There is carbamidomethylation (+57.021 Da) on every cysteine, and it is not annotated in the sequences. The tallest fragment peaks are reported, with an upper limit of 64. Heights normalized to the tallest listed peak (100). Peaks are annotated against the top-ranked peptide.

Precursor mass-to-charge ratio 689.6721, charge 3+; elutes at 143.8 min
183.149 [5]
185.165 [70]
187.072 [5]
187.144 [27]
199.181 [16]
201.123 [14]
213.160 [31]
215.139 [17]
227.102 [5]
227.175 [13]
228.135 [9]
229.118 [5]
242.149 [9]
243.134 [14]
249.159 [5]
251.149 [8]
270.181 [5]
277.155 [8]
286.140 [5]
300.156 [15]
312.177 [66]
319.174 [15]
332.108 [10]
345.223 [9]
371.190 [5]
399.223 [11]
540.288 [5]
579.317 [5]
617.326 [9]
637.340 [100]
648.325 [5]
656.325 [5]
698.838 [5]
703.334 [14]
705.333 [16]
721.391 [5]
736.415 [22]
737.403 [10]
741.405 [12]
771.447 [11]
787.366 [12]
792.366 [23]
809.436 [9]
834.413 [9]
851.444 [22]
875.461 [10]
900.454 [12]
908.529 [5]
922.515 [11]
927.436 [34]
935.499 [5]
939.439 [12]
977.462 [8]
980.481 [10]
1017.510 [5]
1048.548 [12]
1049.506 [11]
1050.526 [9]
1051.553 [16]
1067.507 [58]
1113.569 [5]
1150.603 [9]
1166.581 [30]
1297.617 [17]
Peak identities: y5+ (637.340), a2+ (185.165), y2+ (312.177), y9+ (1067.507), y16++ (927.436), b2+ (213.160), y10+ (1166.581), y6+ (736.415), y7+ (851.444), int EL-CO (215.139), y11+ (1297.617), int GEL (300.156), y5++ (319.174), int EL (243.134), int LD-CO (201.123), b8+ (900.454), b4+ (399.223), y9-H2O+ (1049.506), y8+ (980.481), int SED (332.108), y14++ (834.413), int VGE (286.140), int LD (229.118), y4+ (540.288), b3+ (270.181), int GE (187.072), int LEQ (371.190)
Proposed peptide: IVGELEQMVSEDVPLDHR as its M+1 isotope
Probability correct: 0.85
Alternatives: none
Modified residues: none | Calculated mass: 2065.0150 Da | Bond coverage: 12 of 17 | Protein match: Vigilin (HDLBP, Q00341) | Location: 1120-1137 | Taxon: Homo sapiens | Neutral mass: 2065.994 Da (M+1 peak) | Order taken from the database: I1-V2, L5-Q7, L15-D16, H17-R18

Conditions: Sample source (organism): Homo sapiens. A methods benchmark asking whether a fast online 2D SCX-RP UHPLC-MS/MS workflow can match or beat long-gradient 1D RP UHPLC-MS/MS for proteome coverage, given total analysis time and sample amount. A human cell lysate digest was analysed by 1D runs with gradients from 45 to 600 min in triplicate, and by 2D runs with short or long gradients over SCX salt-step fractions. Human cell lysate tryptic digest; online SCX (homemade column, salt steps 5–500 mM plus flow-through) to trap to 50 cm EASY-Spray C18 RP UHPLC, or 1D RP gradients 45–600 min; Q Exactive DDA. Sample details: material: cell lysate tryptic digest; method: 1D RP UHPLC-MS/MS, 240 min gradient. The proteins underwent trypsin digestion. Fragmentation = HCD.